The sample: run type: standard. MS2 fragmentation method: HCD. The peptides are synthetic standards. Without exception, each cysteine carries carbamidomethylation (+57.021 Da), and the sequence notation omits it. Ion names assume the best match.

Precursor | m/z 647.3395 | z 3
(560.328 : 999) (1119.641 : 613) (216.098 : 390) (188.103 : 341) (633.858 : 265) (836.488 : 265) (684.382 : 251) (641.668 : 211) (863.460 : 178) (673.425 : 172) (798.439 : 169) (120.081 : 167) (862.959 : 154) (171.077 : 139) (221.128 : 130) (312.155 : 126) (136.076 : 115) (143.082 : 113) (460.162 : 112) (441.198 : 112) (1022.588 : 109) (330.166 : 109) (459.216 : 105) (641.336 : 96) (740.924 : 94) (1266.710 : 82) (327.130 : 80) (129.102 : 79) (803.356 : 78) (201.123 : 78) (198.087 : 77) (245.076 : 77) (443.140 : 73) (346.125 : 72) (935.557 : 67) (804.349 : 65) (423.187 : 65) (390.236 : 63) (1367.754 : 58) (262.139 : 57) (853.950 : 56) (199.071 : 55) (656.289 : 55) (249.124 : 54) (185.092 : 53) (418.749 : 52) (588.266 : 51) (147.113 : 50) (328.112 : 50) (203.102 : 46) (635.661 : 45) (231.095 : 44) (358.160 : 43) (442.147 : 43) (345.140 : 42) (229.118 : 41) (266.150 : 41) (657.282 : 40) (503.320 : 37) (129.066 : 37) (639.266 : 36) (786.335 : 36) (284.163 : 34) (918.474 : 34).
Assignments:
120.081 → immonium F
129.102 → y1-18
136.076 → immonium Y
147.113 → y1
185.092 → internal-PS
188.103 → a2
198.087 → b2-18
199.071 → b2-17
201.123 → internal-DI-28
216.098 → b2
221.128 → internal-TF-28
229.118 → internal-DI
245.076 → internal-ED
249.124 → internal-TF
262.139 → y2
266.150 → internal-PSV-18
284.163 → internal-PSV
312.155 → internal-DIT-18
327.130 → b3-18
328.112 → b3-17
330.166 → internal-DIT
345.140 → b3
346.125 → internal-TED
358.160 → internal-EDI
390.236 → y3
418.749 → y7(2+)
443.140 → b4-17
503.320 → y4
560.328 → y10(2+)
633.858 → y11(2+)
641.336 → precursor-18(3+)
641.668 → precursor-17(3+)
656.289 → b6-18
673.425 → y6
684.382 → y12(2+)
740.924 → y13(2+)
798.439 → y14(2+)
803.356 → b7-18
804.349 → b7-17
836.488 → y7
853.950 → y15-18(2+)
862.959 → y15(2+)
863.460 → y15(2+) 13C
935.557 → y8
1022.588 → y9
1119.641 → y10
1266.710 → y11
1367.754 → y12
Plausible peptides:
* NTEDITFPSVYIGLKDK (confident, 99%)
Molecular formula: C88H138N20O29 | Monoisotopic mass: 1938.9939 Da | Precursor error: +1.4 ppm | Intensity explained: 86% | Cleavages seen: 14 of 16 | Order not fixed by the main ion series: N1-T2, I12-G13